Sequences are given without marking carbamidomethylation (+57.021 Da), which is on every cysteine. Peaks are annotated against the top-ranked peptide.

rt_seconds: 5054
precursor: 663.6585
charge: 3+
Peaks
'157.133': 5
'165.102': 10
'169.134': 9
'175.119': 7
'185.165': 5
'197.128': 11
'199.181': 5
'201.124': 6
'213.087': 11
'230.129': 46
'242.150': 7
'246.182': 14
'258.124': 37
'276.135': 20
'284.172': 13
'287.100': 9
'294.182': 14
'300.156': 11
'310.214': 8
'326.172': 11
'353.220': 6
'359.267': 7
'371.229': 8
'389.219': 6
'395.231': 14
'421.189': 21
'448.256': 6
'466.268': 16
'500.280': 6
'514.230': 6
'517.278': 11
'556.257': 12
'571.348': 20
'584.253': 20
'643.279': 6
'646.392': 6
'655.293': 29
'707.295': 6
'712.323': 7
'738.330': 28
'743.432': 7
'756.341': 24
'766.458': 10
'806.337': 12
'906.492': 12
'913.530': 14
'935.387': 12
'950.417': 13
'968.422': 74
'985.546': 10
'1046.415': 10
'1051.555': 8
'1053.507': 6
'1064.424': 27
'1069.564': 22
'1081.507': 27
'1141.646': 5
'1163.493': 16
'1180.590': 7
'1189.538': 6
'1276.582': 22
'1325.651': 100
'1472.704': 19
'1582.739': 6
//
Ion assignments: 284.172 (y2 +HK), 514.230 (y4 +DD), 643.279 (y5 +E), 806.337 (y6 +Y), 935.387 (y7 +E), 1064.424 (y8 +E), 1163.493 (y9 +V), 1276.582 (y10 +L), 1472.704 (y12 +PV), 276.135 (b2 +FQ), 389.219 (b3 +L), 517.278 (b4 +Q), 1046.415 (y8-18), 1582.739 (y13-18), 258.124 (b2-18), 310.214 (internal-PVL)
Peptide: FQLQPVLVEEYEDDHK
Reliability: 0.99
Formula: C90H133N21O30 | Monoisotopic mass: 1987.9527 Da | Share of listed intensity explained: 24% | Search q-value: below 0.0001

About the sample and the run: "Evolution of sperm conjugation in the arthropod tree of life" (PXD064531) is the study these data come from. Sample conditions: organism: Cuerna striata; material: spermatostyles (pooled from several males); extract: SDS-PAGE gel slice, in-gel tryptic digest; fraction: gel slice 3. Proteins were cut into peptides with trypsin. Instrument: Orbitrap Fusion Lumos.